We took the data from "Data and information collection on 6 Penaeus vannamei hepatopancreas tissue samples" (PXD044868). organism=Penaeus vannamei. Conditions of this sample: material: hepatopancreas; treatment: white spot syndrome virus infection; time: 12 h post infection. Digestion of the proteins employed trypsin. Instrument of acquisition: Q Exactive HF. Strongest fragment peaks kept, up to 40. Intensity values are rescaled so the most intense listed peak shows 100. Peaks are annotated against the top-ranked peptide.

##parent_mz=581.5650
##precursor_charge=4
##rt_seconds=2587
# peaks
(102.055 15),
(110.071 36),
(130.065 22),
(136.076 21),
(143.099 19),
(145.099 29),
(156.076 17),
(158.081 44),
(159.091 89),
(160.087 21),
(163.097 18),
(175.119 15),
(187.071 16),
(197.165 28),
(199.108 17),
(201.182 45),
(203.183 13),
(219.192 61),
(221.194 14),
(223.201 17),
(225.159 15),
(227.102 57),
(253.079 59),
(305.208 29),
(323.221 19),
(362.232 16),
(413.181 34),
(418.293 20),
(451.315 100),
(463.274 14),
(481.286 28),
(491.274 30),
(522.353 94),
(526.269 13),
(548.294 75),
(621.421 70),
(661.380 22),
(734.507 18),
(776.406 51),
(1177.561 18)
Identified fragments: 451.32 -> y1, 522.35 -> y2, 159.09 -> W immonium, 548.29 -> b3, 621.42 -> y3, 227.10 -> internal EP, 776.41 -> b5, 413.18 -> internal PEW, 491.27 -> b2, 661.38 -> b4, 1177.56 -> b10, 734.51 -> y4, 199.11 -> internal EP-CO, 362.23 -> b1, 187.07 -> internal EG, 102.06 -> E immonium
Assignment: [iTRAQ8plex]-GEGIDAGSGEPEWIVAK[iTRAQ8plex] (prob. 99%)
Modifications: an iTRAQ 8-plex tag on the N-terminus and an iTRAQ 8-plex tag on K17 | Calculated mass: 2322.2317 Da | Precursor error: -0.3 ppm | Matched intensity: 54% | Cleavages seen: 10 of 16 | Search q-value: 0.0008 | Protein match: EH domain-containing protein 1 (C7M84_003308, A0A3R7N5R2) | Taxon: Penaeus vannamei | Precursor neutral mass: 2322.231 Da | Order not shown by the fragments: A6-E10, P11-W13